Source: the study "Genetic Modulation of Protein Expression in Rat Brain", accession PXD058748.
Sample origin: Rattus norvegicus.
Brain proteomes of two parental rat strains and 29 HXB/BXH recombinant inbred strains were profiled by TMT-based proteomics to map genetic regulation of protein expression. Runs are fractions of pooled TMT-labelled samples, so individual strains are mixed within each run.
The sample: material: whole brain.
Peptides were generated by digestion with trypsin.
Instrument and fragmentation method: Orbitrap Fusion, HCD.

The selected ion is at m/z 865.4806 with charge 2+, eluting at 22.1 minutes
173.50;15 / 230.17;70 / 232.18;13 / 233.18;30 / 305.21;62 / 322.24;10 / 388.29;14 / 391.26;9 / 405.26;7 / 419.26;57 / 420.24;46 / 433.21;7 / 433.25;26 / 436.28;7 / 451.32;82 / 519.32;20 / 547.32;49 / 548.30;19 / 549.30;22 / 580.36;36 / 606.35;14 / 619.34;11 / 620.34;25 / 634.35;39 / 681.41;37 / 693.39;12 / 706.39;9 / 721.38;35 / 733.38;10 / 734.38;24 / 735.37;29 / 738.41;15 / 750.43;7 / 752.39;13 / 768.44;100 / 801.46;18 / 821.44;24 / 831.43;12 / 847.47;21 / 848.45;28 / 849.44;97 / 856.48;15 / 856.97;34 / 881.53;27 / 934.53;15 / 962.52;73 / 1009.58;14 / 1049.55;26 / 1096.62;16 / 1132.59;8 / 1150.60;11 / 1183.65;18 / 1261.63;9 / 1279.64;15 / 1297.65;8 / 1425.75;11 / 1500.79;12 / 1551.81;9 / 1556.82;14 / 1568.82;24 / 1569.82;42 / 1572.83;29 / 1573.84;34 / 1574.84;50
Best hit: [TMTpro]-NQSSQISTEK[TMTpro]
Chance of being right: 0.99
Modified residues: a TMTpro tag on the N-terminus and a TMTpro tag on K10 | Theoretical neutral mass: 1728.9503 Da | Intensity explained: 57% | Cleavages seen: 9 of 9 | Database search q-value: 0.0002 | Protein: Rho-associated protein kinase 2 (Rock2, Q62868) | Protein positions: 547-556 | Residues whose order the peaks leave open: none
Annotated peaks:
m/z 305.21: intact tag
m/z 391.26: a1
m/z 419.26: b1
m/z 451.32: y1
m/z 519.32: a2
m/z 547.32: b2
m/z 580.36: y2
m/z 606.35: a3
m/z 634.35: b3
m/z 681.41: y3
m/z 693.39: a4
m/z 721.38: b4
m/z 750.43: y4-H2O
m/z 768.44: y4
m/z 821.44: a5
m/z 831.43: b5-H2O
m/z 849.44: b5
m/z 856.48: precursor-H2O++
m/z 856.97: precursor-NH3++
m/z 881.53: y5
m/z 934.53: a6
m/z 962.52: b6
m/z 1009.58: y6
m/z 1049.55: b7
m/z 1096.62: y7
m/z 1132.59: b8-H2O
m/z 1150.60: b8
m/z 1183.65: y8
m/z 1261.63: b9-H2O
m/z 1279.64: b9